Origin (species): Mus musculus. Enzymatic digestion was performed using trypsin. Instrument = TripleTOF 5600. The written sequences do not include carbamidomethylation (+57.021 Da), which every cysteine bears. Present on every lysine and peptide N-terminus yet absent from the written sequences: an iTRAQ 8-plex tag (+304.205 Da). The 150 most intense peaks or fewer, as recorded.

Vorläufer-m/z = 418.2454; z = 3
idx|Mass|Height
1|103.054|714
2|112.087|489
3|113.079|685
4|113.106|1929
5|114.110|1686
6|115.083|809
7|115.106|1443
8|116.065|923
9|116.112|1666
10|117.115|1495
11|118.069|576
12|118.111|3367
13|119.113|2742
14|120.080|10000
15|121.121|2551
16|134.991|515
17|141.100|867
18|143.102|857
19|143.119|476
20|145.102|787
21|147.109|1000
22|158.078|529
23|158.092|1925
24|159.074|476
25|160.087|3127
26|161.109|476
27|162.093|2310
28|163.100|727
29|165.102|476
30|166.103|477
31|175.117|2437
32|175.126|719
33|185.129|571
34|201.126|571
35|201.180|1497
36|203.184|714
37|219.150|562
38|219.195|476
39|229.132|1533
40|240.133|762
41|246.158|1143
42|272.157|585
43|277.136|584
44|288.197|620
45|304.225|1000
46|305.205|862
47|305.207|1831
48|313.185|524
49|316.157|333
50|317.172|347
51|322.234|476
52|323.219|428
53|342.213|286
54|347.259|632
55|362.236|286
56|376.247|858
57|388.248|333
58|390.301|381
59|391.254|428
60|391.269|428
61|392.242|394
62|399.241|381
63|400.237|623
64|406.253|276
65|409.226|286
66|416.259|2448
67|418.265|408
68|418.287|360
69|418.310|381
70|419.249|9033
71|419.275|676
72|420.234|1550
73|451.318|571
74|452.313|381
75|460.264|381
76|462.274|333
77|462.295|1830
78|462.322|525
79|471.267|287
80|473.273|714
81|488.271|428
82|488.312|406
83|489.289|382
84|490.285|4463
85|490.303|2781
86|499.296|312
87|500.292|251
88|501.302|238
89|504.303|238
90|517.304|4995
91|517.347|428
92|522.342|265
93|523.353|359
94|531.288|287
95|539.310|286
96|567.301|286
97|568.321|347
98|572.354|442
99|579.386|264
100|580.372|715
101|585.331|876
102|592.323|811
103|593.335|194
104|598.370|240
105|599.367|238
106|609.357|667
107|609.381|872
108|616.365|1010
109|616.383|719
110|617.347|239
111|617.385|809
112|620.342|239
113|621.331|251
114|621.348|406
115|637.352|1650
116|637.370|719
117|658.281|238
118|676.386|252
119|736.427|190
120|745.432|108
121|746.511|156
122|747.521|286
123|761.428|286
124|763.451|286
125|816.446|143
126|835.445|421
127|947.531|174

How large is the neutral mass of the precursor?
That works out to 1251.714 Da: (m/z − 1.00728) × 3.

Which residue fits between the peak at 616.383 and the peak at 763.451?
Gap of 147.068 observed, consistent with residue mass 147.068 for phenylalanine (F).

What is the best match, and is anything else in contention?
NAFVTGIAR
Assignment confidence: high

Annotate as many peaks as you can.
mz,ion
175.117,y(1)
246.158,y(2)
416.259,y(4)
517.304,y(5)
616.383,y(6)
763.451,y(7)
490.285,b(2)
637.370,b(3)
736.427,b(4)
158.092,y(1)-NH3
229.132,y(2)-NH3
342.213,y(3)-NH3
399.241,y(4)-NH3
499.296,y(5)-H2O
500.292,y(5)-NH3
598.370,y(6)-H2O
745.432,y(7)-H2O
409.226,y(8)-NH3++
473.273,b(2)-NH3
620.342,b(3)-NH3
391.254,a(1)
462.295,a(2)
609.357,a(3)
112.087,imm R-NH3
113.106,reporter ion
114.110,reporter ion
115.106,reporter ion
116.112,reporter ion
117.115,reporter ion
118.111,reporter ion
119.113,reporter ion
121.121,reporter ion